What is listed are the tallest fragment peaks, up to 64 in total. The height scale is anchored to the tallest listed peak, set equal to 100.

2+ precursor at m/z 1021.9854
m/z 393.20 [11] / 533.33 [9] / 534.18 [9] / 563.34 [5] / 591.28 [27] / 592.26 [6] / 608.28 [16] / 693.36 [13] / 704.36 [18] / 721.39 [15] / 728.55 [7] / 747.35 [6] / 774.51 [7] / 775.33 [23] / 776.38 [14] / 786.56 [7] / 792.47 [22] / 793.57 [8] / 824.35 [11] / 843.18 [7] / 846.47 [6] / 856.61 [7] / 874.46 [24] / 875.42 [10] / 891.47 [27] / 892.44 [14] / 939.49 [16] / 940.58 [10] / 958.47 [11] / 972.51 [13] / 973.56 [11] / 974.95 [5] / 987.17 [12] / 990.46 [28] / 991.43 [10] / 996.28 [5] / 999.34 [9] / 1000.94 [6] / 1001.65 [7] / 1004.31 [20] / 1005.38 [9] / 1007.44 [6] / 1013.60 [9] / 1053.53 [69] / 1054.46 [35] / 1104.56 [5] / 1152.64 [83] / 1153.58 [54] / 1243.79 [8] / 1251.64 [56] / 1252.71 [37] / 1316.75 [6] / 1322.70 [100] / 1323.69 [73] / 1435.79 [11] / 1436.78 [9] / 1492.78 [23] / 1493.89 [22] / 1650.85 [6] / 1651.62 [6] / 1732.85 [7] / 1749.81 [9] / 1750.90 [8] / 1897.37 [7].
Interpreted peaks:
- 1322.70: y12
- 1152.64: y10
- 1323.69: y12 isotope
- 1053.53: y9
- 1251.64: y11
- 1153.58: y10 isotope
- 1252.71: y11 isotope
- 1054.46: y9 isotope
- 990.46: b10
- 891.47: b9
- 591.28: b6-NH3
- 874.46: y17-H2O^2 or b9-NH3
- 1492.78: y14
- 775.33: b8-NH3
- 792.47: b8
- 1493.89: y14 isotope
- 704.36: b7-NH3
- 939.49: y8
- 608.28: b6
- 721.39: b7
- 892.44: b9 isotope
- 776.38: b8-NH3 isotope
- 972.51: b10-H2O
- 693.36: a7
- 824.35: y7
- 1435.79: y13
- 393.20: b3 or y3
- 991.43: b10 isotope
- 940.58: y8 isotope
- 1749.81: b17
- 534.18: b5-NH3
- 533.33: b5-H2O
- 1436.78: y13 isotope
- 1750.90: b17 isotope
- 793.57: b8 isotope
- 1732.85: b17-NH3
- 774.51: b8-H2O
- 592.26: b6-NH3 isotope
- 1316.75: b13-H2O
- 1104.56: b11
Candidate: (cam)-GYDSAGIAVVNDDNTTVFK
Match confidence: unlikely, 25%
Competing matches: GYD(cam)SAGIAVVNDDNTTVFK, unlikely, 20%

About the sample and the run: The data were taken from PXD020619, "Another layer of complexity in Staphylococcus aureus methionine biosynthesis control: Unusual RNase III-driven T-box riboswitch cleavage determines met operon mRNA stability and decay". The sample originates from Staphylococcus aureus subsp. aureus str. Newman. The sample: strain: Newman; material: cells; medium: chemically defined medium without methionine; treatment: methionine addition after methionine deprivation; dose: 10 mM methionine; time: 60 min after methionine addition; method: Orbitrap Elite, label-free. Peptides were produced with trypsin as the protease. Dissociation method: CID. Low-resolution MS/MS; allow 0.5 m/z on fragment masses.